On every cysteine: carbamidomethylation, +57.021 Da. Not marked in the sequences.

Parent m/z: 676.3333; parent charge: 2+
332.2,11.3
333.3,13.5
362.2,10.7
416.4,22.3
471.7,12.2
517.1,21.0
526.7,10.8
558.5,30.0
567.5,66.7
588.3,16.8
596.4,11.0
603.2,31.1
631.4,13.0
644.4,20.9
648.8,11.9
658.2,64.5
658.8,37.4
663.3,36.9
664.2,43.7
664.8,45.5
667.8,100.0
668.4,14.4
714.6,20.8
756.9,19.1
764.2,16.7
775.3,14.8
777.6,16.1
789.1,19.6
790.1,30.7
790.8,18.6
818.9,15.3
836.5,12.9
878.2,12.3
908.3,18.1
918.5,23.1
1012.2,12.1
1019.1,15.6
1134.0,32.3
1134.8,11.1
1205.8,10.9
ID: FAGGTKSDAANNAK (very strong)
Mods: none; Elemental formula: C56H90N18O21; Monoisotopic mass: 1350.6528 Da; Error: -0.6 ppm; Share of listed intensity explained: 25%; Backbone bonds with an ion: 6 of 13; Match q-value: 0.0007; Protein's organism: Trichococcus patagoniensis; Observed mass: 1350.652 Da; Order not shown by the fragments: F1-G4, S7-D8, A10-N11, N12-K14
Assigned peaks:
332.2,11.3 y3
333.3,13.5 b4
362.2,10.7 n/a
416.4,22.3 n/a
471.7,12.2 n/a
517.1,21.0 y5
526.7,10.8 n/a
558.5,30.0 n/a
567.5,66.7 y12 2+ or b12 2+
588.3,16.8 y6
596.4,11.0 n/a
603.2,31.1 y13 2+ or b13 2+
631.4,13.0 b7-H2O
644.4,20.9 n/a
648.8,11.9 n/a
658.2,64.5 n/a
658.8,37.4 n/a
663.3,36.9 n/a
664.2,43.7 n/a
664.8,45.5 n/a
667.8,100.0 n/a
668.4,14.4 n/a
714.6,20.8 n/a
756.9,19.1 n/a
764.2,16.7 b8
775.3,14.8 n/a
777.6,16.1 n/a
789.1,19.6 n/a
790.1,30.7 y8
790.8,18.6 n/a
818.9,15.3 n/a
836.5,12.9 n/a
878.2,12.3 n/a
908.3,18.1 n/a
918.5,23.1 y9
1012.2,12.1 n/a
1019.1,15.6 n/a
1134.0,32.3 n/a
1134.8,11.1 n/a
1205.8,10.9 n/a

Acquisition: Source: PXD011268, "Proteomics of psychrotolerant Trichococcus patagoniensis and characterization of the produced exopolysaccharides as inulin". Species sampled: Trichococcus patagoniensis. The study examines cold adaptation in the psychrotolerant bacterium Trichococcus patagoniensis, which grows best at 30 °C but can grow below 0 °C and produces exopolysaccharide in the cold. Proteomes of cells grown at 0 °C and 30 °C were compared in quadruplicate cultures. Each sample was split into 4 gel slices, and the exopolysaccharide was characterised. Sample conditions: strain: DSM 18806T; material: cells; treatment: growth at 30 °C; extract: French press lysate, in-gel tryptic digest; fraction: gel slice d. Digestion protease: trypsin. Instrument and fragmentation method: LTQ Orbitrap, CID. Fragment tolerance: 0.5 m/z.